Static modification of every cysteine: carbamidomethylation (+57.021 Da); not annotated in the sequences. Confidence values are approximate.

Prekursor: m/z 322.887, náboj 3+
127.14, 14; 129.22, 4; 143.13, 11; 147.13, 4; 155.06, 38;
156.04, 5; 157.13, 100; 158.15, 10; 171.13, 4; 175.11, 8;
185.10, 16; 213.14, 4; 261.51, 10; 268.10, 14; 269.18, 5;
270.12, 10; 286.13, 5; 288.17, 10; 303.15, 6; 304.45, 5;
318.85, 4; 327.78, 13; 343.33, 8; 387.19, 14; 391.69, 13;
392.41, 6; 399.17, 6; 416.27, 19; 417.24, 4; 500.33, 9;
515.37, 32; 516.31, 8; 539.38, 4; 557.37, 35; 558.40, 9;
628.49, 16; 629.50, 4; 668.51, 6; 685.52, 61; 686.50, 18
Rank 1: AIPGLVLRK - near certain, 99%
Formula: C45H83N13O10; Share of listed intensity explained: 56%; Cleavages seen: 7 of 8; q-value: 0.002
Fragment assignments: 147.13 is y1, 303.15 is y2, 416.27 is y3, 515.37 is y4, 628.49 is y5, 685.52 is y6, 343.33 is y6++, 391.69 is y7++, 261.51 is y7+++, 185.10 is b2, 157.13 is a2, 417.24 is y3 isotope, 516.31 is y4 isotope, 629.50 is y5 isotope, 686.50 is y6 isotope

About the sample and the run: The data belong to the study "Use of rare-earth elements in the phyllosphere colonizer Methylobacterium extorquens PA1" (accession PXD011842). This one is from Methylorubrum extorquens PA1. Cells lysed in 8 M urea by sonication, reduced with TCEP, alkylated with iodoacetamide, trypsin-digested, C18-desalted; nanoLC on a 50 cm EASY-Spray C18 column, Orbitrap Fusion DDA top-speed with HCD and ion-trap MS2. The sample: strain: PA1; material: bacterial cells. Digest: trypsin. Run on Orbitrap Fusion, fragmented with HCD. Expect fragment mass errors of up to 0.5 m/z.